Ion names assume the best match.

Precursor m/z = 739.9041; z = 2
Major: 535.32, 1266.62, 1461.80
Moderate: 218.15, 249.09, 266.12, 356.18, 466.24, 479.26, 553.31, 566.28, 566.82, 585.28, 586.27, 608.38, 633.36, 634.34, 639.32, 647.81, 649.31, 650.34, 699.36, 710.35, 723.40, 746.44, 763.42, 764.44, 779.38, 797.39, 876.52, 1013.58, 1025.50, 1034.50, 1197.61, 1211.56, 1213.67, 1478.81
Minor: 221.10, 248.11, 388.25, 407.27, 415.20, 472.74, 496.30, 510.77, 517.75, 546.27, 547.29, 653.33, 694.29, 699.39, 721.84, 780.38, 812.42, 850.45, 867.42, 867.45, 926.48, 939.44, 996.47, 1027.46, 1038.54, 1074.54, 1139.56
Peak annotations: y2 218.15; y4 388.25; y5 535.32; y6 650.34; y7 763.42; y8 876.52; y9 1013.58; y11 1213.67; b2 266.12; b4 466.24; b8++ 472.74; b9++ 546.27; b2-H2O 248.11; b2-NH3 249.09; b5-H2O 585.28; b5-NH3 586.27; b6-NH3 699.36; b7-NH3 812.42; b8-H2O 926.48; b9-NH3 1074.54; b10-NH3++ 566.28
Best candidate: QHSIHIIDFGLAK, 0.99
PTMs: none
Elemental formula: C68H107N19O18
Calculated mass: 1477.8041 Da
Error: -7.1 ppm
Intensity explained: 35%
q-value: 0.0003
Order taken from the database: Q1-H2, S3-I4, G10-L11, A12-K13

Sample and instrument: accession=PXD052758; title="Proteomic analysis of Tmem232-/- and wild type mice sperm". Derived from Mus musculus. The study asks how loss of the transmembrane protein TMEM232 causes immotile, malformed sperm and male infertility in mice. Sperm from caudal epididymides of three Tmem232 knockout and three wild-type adult mice were compared by TMT-labelled quantitative proteomics. Experimental condition: material: sperm from caudal epididymis; time: 8 weeks old; multiplexed genotypes: Tmem232 knockout and wild type. Protein digestion was performed with trypsin. These spectra were measured on timsTOF Pro. Peaks come from MaxQuant's processed lists, in which most multiply charged fragments are given as 1+.